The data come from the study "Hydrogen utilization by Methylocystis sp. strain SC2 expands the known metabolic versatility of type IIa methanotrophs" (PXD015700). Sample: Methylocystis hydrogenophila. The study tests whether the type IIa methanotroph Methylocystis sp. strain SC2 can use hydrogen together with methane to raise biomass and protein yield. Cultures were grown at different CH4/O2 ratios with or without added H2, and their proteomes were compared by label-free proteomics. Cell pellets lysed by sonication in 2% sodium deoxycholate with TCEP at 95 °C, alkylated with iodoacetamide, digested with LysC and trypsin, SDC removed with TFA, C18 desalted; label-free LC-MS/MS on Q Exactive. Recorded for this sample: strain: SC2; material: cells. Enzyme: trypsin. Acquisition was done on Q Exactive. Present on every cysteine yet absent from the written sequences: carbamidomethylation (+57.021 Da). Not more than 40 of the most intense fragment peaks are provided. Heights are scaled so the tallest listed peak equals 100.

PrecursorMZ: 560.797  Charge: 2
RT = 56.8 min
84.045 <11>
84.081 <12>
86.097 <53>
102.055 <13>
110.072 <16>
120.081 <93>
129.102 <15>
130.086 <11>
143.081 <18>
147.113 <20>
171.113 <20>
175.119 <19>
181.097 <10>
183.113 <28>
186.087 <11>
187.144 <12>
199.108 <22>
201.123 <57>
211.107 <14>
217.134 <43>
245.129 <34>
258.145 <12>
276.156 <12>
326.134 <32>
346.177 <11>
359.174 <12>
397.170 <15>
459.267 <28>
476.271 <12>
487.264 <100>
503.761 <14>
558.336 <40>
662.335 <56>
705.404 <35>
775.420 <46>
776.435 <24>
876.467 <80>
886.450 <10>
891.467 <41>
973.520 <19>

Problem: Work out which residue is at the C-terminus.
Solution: The residue is lysine (K).

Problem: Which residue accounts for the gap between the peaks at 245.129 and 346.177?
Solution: The residue mass of threonine (T) is 101.048, which matches the gap of 101.048.

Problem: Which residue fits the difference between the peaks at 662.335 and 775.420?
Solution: The gap comes to 113.085. The residue that fits is leucine or isoleucine (L/I), residue mass 113.084.

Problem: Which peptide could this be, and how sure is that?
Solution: FPTLGETVEK (confident)

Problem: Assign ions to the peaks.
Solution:
84.045 Imm-E-H2O
84.081 Imm-K-NH3
86.097 Imm-L/I
102.055 Imm-E
120.081 Imm-F
129.102 y1-H2O
130.086 y1-NH3
147.113 y1
171.113 internal LG
181.097 internal PT-H2O
183.113 internal TV-H2O
199.108 internal PT
201.123 internal TV
217.134 a2
245.129 b2
258.145 y2-H2O
276.156 y2
346.177 b3
476.271 y4
487.264 y9^2+
662.335 y6
775.420 y7
876.467 y8
973.520 y9
Probable co-eluting peptide: EVDAFVNAVR, charge 2, m/z 560.29; its peaks: y1 175.119, y4 459.267, y5 558.336, y6 705.404, y8 891.467